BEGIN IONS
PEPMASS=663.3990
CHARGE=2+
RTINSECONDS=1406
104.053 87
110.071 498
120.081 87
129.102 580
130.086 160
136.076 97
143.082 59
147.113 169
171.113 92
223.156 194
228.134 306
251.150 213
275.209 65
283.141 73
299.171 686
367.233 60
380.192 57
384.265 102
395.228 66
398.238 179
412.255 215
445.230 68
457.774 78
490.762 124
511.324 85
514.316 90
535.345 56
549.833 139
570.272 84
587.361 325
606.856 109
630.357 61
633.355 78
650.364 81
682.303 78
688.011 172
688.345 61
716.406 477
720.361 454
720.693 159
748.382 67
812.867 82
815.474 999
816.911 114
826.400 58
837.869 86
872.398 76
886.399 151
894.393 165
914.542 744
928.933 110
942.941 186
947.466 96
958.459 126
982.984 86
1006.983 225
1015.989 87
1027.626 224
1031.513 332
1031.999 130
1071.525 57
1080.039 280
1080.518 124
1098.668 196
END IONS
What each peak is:
- 587.361: y6
- 716.406: y7
- 815.474: y8
- 914.542: y9
- 457.774: y9++
- 1027.626: y10
- 514.316: y10++
- 1098.668: y11
- 549.833: y11++
- 606.856: y12++
- 228.134: b2
- 299.171: b3
- 412.255: b4
- 511.324: b5
- 395.228: b4-NH3
- 171.113: internal LG
- 398.238: internal NALV
Peptide matches:
#1 LNALVVEGGKLGR 99%
Chemical formula: C58H104N18O17
Intensity explained: 43%
Organism: Akkermansia muciniphila
Order not shown by the fragments: G8-R13

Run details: Taxonomy: Akkermansia muciniphila ATCC BAA-835. The sample: strain: MucT (ATCC BAA-835); material: cells; medium: basal medium; treatment: vehicle control; time: 12 h. The digest was prepared with trypsin. The measurements used Orbitrap Exploris 480 as the mass spectrometer and HCD for fragmentation.